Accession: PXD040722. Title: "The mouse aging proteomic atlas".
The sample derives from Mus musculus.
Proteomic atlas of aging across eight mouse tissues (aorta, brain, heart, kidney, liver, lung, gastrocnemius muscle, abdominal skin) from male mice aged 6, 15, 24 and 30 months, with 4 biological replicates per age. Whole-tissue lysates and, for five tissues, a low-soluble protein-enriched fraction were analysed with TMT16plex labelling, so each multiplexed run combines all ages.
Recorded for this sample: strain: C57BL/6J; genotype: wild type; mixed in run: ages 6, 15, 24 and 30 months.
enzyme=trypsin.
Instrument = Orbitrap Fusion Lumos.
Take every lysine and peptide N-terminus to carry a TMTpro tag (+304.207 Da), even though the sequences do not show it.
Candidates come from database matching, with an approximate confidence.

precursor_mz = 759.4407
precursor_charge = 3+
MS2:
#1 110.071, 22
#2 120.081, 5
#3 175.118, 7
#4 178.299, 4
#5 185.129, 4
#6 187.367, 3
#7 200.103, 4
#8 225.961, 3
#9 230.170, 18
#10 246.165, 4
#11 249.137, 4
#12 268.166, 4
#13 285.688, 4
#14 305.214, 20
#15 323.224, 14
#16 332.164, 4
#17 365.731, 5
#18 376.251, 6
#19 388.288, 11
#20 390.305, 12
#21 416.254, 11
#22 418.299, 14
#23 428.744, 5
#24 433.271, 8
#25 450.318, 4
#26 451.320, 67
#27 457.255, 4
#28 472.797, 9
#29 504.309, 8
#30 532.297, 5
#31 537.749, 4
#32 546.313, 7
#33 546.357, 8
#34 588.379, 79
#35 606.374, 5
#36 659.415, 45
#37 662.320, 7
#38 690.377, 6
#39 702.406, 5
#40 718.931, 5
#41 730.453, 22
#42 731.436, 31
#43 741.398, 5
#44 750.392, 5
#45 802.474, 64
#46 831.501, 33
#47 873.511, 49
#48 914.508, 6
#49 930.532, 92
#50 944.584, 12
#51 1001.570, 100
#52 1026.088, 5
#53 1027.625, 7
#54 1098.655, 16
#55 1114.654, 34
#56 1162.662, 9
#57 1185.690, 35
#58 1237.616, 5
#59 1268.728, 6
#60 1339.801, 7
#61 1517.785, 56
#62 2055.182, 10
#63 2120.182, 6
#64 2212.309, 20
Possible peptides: {"LQNAAAGALAM[+15.9949]LTAAHK": "confident, 99%"}
Modifications: oxidation on M11
Calculated mass: 2275.2968 Da
Mass error: +1.5 ppm
Explained intensity: 76%
Backbone bonds with an ion: 15 of 16
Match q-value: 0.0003
Taxon: Mus musculus
Neutral mass: 2275.300 Da
Residues the ladder does not order: N3-A4
Assigned peaks: 110.07: imm H, 185.13: AL internal, 200.10: AAG internal, 305.21: tag ion, 332.16: LAM[+15.9949] internal, 365.73: y4(2+), 390.31: a1, 416.25: y5(2+), 418.30: b1, 451.32: y1, 472.80: y6(2+), 546.31: y7(2+), 546.36: b2, 588.38: y2, 659.42: y3, 702.41: y11(2+), 730.45: y4, 731.44: b4, 802.47: b5, 831.50: y5, 873.51: b6, 930.53: b7, 944.58: y6, 1001.57: b8, 1027.63: y7-64, 1098.66: y8-64, 1114.65: b9, 1162.66: y8, 1185.69: b10, 1268.73: b11-64, 1339.80: y11-64